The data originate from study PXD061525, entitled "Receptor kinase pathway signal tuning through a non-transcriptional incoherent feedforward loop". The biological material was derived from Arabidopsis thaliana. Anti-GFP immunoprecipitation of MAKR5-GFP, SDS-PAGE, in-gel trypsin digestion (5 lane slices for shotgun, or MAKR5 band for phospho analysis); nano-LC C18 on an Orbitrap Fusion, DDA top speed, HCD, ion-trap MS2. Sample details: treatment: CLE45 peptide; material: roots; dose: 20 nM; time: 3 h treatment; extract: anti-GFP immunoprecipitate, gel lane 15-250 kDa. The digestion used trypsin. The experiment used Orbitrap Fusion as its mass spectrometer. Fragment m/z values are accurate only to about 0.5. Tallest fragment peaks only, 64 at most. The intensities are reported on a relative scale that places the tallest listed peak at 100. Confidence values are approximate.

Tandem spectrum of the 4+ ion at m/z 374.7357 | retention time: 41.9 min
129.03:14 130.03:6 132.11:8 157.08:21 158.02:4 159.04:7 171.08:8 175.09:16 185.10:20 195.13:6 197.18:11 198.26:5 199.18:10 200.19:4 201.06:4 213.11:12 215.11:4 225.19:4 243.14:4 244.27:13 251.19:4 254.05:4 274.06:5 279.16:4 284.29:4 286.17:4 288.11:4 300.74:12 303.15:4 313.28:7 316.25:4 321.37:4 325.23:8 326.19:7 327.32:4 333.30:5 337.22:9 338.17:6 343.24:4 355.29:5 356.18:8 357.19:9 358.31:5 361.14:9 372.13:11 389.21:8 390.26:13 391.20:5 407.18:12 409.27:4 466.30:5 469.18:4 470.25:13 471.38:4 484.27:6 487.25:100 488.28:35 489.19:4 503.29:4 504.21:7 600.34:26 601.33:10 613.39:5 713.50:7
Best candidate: KILEEVAIIPSKR
Confidence: confident
Also possible: none close
Modified residues: none
Molecular formula: C68H122N18O19
Precursor error: +0.2 ppm
Bonds covered: 9 of 12
Precursor neutral mass: 1494.914 Da
Peak assignments:
129.03 14 none
130.03 6 none
132.11 8 none
157.08 21 y1-18
158.02 4 none
159.04 7 none
171.08 8 none
175.09 16 y1
185.10 20 none
195.13 6 none
197.18 11 none
198.26 5 none
199.18 10 none
200.19 4 none
201.06 4 none
213.11 12 none
215.11 4 none
225.19 4 none
243.14 4 none
244.27 13 y4^2
251.19 4 none
254.05 4 none
274.06 5 none
279.16 4 none
284.29 4 none
286.17 4 none
288.11 4 none
300.74 12 y5^2
303.15 4 y2
313.28 7 none
316.25 4 none
321.37 4 none
325.23 8 none
326.19 7 none
327.32 4 none
333.30 5 none
337.22 9 b3-18
338.17 6 none
343.24 4 none
355.29 5 b3
356.18 8 none
357.19 9 y6^2 or b6^2
358.31 5 none
361.14 9 none
372.13 11 y3-18
389.21 8 none
390.26 13 y3
391.20 5 none
407.18 12 none
409.27 4 none
466.30 5 b4-18
469.18 4 none
470.25 13 y4-17
471.38 4 y4-17+i
484.27 6 b4
487.25 100 y4
488.28 35 y4+i
489.19 4 none
503.29 4 none
504.21 7 none
600.34 26 y5
601.33 10 y5+i
613.39 5 b5
713.50 7 y6